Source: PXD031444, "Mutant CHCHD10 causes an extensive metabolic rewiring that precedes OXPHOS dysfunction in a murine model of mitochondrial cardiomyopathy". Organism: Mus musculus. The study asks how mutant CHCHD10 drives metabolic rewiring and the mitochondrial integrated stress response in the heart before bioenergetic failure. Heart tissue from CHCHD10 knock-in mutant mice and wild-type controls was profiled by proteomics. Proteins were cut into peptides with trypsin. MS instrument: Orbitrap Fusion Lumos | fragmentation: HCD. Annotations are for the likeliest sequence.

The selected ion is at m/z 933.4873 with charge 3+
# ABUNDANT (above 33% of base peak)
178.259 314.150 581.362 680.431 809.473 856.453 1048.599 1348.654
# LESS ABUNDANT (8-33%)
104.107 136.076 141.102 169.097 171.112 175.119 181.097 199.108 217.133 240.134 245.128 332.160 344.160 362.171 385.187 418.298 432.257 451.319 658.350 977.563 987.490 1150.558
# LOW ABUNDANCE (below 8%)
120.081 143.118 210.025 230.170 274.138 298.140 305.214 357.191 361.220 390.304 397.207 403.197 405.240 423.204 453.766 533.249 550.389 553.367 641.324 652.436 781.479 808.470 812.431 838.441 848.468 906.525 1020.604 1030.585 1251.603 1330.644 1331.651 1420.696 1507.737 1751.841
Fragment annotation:
mz,ion
175.119,y1
361.220,y3
432.257,y4
658.350,y6
856.453,y8
987.490,y9
1150.558,y10
1251.603,y11
1348.654,y12
418.298,b1
581.362,b2
680.431,b3
809.473,b4
906.525,b5
977.563,b6
1048.599,b7
641.324,y6-NH3
838.441,y8-H2O
1330.644,y12-H2O
1030.585,b7-H2O
390.304,a1
553.367,a2
652.436,a3
781.479,a4
1020.604,a7
141.102,internal PA-CO
143.118,internal AV-CO
169.097,internal PA
171.112,internal AV
181.097,internal PT-H2O
199.108,internal PT
217.133,internal PF-CO
240.134,internal PAA
245.128,internal PF
298.140,internal EPA
314.150,internal PFS-H2O
332.160,internal PFS
344.160,internal PTY-H2O
362.171,internal PTY
397.207,internal VEPA
403.197,internal APFS
120.081,imm. F
136.076,imm. Y
305.214,cleaved tag
Leading candidate: [TMTpro]-LYVEPAAPFSAPTYMPTPEAVSR
Probability: 0.99
Other possibilities: none close
Mods: a TMTpro tag on the N-terminus | Formula: C123[13C]7H197N27[15N]2O37S | Intensity explained: 82% | Cleavages seen: 16 of 22 | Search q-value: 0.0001 | Protein: Titin (Ttn, A2ASS6) | Position in protein: 1381-1403 | Species: Mus musculus